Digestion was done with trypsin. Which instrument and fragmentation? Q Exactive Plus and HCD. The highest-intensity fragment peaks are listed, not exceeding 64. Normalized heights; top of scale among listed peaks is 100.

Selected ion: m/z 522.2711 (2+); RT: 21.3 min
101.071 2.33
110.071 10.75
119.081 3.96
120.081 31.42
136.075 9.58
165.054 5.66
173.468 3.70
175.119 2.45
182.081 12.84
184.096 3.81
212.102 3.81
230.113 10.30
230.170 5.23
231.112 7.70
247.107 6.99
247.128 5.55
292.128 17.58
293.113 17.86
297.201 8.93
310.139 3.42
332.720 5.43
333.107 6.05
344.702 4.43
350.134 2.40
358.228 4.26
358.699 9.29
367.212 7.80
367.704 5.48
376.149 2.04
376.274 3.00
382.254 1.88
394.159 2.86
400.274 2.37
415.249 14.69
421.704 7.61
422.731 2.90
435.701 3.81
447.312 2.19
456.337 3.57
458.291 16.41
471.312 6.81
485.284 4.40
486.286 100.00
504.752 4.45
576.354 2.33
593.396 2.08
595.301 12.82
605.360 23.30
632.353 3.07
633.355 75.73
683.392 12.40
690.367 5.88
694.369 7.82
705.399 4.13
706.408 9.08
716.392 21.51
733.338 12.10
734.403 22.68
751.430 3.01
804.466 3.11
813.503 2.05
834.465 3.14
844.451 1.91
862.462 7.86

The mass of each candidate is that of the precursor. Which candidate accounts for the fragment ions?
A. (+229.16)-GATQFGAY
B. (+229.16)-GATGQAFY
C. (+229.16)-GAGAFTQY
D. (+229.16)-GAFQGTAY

It's C: (+229.16)-GAGAFTQY. Matched b and y ion counts: 5 for A, 3 for B, 8 for C and 5 for D.

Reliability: very high
Ion assignments: imm(Q) = 101.071, imm(F) = 120.081, imm(Y) = 136.075, y1 = 182.081, internal TQ-18 = 212.102, internal TQ = 230.113, tag ion = 230.170, y2-18 = 292.128, y2-17 = 293.113, y2 = 310.139, b2 = 358.228, y3-17 = 394.159, b3 = 415.249, a4 = 458.291, b4 = 486.286, a5 = 605.360, b5 = 633.355, a6 = 706.408, b6-18 = 716.392, b6 = 734.403, a7 = 834.465, b7-18 = 844.451, b7 = 862.462